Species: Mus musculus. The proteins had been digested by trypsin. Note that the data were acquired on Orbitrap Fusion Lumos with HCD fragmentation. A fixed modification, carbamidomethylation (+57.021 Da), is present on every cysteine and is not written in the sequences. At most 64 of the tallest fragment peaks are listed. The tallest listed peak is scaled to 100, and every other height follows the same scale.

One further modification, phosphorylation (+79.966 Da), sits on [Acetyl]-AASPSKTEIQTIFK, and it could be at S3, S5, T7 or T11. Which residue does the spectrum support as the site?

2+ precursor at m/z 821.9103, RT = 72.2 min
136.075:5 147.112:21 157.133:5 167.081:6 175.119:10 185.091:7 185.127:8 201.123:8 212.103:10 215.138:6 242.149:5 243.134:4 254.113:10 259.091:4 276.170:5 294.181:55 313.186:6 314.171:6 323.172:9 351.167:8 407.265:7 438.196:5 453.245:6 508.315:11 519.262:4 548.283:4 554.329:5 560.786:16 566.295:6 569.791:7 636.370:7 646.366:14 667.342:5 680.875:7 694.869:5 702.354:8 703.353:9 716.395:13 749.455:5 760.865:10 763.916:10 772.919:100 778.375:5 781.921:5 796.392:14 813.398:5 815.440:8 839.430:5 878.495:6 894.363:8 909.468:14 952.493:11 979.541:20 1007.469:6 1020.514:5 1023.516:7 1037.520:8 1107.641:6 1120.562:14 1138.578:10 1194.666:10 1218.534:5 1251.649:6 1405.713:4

The modification must be on S3, not on S5, to fit y11++ at 646.366 and y10 at 1194.666. The assignment to S3 agrees with y11++ at 646.366, y8 at 979.541 and y10 at 1194.666, while the assignment to T7 does not. A fit to y4 at 508.315, y11++ at 646.366 and y8 at 979.541 is obtained with S3 and not with T11. The site turns out to be S3: [Acetyl]-AAS[Phospho]PSKTEIQTIFK.

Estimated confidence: firm, 99%
Interpreted peaks: {"147.11": "y1", "294.18": "y2", "407.27": "y3", "508.32": "y4", "636.37": "y5", "749.46": "y6", "878.50": "y7", "979.54": "y8", "1107.64": "y9", "554.33": "y9++", "1194.67": "y10", "646.37": "y11++", "185.09": "b2", "894.36": "b8", "276.17": "y2-H2O", "680.88": "y12-H3PO4++", "716.40": "y13-H3PO4++", "167.08": "b2-H2O", "254.11": "b3-H3PO4", "351.17": "b4-H3PO4", "438.20": "b5-H3PO4", "566.30": "b6-H3PO4", "667.34": "b7-H3PO4", "796.39": "b8-H3PO4", "909.47": "b9-H3PO4", "1037.52": "b10-H3PO4", "519.26": "b10-H3PO4++", "1138.58": "b11-H3PO4", "1218.53": "b11-H2O", "569.79": "b11-H3PO4++", "1251.65": "b12-H3PO4", "772.92": "precursor-H3PO4++", "813.40": "precursor-NH3++", "215.14": "internal-TI", "242.15": "internal-IQ", "243.13": "internal-EI", "313.19": "internal-PSK"}